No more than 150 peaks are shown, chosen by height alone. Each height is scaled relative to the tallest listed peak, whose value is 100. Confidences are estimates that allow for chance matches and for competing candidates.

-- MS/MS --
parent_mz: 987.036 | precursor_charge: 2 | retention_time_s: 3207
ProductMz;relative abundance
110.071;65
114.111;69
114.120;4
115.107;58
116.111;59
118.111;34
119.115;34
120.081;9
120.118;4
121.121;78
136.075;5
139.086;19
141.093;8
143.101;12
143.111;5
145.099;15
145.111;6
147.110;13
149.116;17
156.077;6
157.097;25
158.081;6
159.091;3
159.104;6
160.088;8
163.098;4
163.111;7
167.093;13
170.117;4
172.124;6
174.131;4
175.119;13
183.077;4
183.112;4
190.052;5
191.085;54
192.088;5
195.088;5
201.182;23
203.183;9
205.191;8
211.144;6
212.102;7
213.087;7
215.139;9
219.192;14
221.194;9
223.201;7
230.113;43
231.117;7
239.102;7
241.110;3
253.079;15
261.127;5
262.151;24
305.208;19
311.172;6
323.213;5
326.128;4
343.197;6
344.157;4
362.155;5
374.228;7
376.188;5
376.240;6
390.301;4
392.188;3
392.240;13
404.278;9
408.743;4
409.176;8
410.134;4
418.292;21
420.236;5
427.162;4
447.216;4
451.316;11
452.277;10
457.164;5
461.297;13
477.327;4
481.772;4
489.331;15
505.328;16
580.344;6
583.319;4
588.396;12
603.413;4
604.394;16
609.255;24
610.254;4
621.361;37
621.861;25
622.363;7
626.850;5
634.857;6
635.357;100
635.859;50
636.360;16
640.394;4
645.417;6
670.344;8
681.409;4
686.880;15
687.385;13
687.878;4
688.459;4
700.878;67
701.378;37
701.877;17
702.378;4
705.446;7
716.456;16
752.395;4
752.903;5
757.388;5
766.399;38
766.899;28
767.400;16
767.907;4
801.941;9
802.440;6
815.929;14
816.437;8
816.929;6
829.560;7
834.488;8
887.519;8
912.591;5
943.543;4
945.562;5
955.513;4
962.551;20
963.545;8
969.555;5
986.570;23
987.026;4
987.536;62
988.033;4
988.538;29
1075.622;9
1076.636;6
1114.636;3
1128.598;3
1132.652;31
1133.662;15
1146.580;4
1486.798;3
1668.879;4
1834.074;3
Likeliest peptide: (itraq8)-SIVTEQIGHMMVLPN
Assignment confidence: 0.99
Modifications: an iTRAQ 8-plex tag on the N-terminus; Molecular formula: C79[13C]7H145N22[15N]O25S2; Share of listed intensity explained: 50%; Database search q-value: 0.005; Protein: Extended synaptotagmin-like protein 2a (C7M84_018903, A0A3R7P7N6); Position in protein: 364-378; Peptide ends: one end was not made by the enzyme; Stretches of unproven order: P14-N15
Explained peaks:
230.113: y2
343.197: y3
392.240: b1
505.328: b2
604.394: b3
705.446: b4
834.488: b5
962.551: b6
1075.622: b7
1132.652: b8
635.357: b9^2+
700.878: b10^2+
766.399: b11^2+
815.929: b12^2+
212.102: y2-18
213.087: y2-17
1114.636: b8-18
626.850: b9-17^2+
757.388: b11-18^2+
477.327: a2
987.026: p^2+
326.128: GHM internal
362.155: MMV internal
110.071: imm H
114.111: reporter
114.120: reporter
115.107: reporter
116.111: reporter
118.111: reporter
119.115: reporter
120.118: reporter
121.121: reporter
231.117: y2 M+1
635.859: b9^2+ M+1
636.360: b9^2+ M+2
701.378: b10^2+ M+1
701.877: b10^2+ M+2
702.378: b10^2+ M+3
766.899: b11^2+ M+1
767.400: b11^2+ M+2
767.907: b11^2+ M+3
816.437: b12^2+ M+1
1133.662: b8 M+1

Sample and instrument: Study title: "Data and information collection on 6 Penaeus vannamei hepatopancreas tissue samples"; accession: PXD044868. Organism of origin: Penaeus vannamei. Conditions of this sample: material: hepatopancreas; treatment: white spot syndrome virus infection; time: 12 h post infection. Cleavage enzyme: trypsin. Recorded on Q Exactive HF.